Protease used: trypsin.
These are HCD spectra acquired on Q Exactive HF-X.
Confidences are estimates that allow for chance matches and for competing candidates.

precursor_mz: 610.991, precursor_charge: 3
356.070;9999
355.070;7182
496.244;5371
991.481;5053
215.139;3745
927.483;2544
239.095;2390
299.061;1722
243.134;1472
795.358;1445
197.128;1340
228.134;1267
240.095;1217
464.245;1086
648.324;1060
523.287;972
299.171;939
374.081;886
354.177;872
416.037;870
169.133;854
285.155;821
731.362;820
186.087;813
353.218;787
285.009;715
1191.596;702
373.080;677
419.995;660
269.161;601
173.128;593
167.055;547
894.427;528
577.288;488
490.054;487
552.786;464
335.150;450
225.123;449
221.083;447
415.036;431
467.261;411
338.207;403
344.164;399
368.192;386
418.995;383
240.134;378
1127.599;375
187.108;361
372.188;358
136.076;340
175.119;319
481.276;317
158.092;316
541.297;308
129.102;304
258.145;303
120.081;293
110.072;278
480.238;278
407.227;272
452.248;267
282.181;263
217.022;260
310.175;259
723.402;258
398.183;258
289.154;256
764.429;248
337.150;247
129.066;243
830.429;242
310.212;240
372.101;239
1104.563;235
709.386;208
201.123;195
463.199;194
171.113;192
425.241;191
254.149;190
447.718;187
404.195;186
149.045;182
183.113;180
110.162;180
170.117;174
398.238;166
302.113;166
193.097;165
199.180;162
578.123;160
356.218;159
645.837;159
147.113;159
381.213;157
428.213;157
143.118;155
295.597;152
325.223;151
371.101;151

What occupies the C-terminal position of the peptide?
R = arginine.

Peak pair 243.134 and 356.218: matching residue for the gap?
Between the peaks lies a gap of 113.084, matching leucine or isoleucine (L/I), for which the residue mass is 113.084.

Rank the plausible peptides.
EIINAVSIPVM(ox)AK(gg)C(cam)R
Match probability: 99%

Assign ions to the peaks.
496.24: y_7²⁺
991.48: y_7
215.14: a_2
927.48: y_7-CH4SO
243.13: b_2
795.36: y_5
464.25: y_7-CH4SO²⁺
648.32: y_4
523.29: b_5-H2O
299.17: internal-INA
285.16: internal-NAV
731.36: y_5-CH4SO
1191.60: y_9
894.43: y_6
577.29: y_3
552.79: y_8²⁺
335.15: y_2
225.12: b_2-H2O
338.21: b_3-H2O
344.16: internal-PVM(ox)
240.13: internal-AVS-H2O
1127.60: y_9-CH4SO
372.19: internal-NAVS
175.12: y_1
158.09: y_1-NH3
541.30: b_5
258.15: internal-AVS
452.25: b_4-H2O
398.18: y_5²⁺
830.43: y_6-CH4SO
310.21: internal-IPV
1104.56: y_8
709.39: b_7-H2O
447.72: y_6²⁺
398.24: internal-INAV
356.22: b_3
645.84: y_10²⁺

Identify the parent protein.
pyridoxal 5'-phosphate synthase (glutamine hydrolyzing) (A0A0F7SIU1), residues 100 to 114.

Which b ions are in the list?
b2, b3 and b5.

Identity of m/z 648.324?
What appears at m/z 648.324 is y_4, namely the last 4 residues (AKCR), charge 1+.

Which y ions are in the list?
y1, y2, y3, y4, y5, y6, y7, y8, y9 and y10.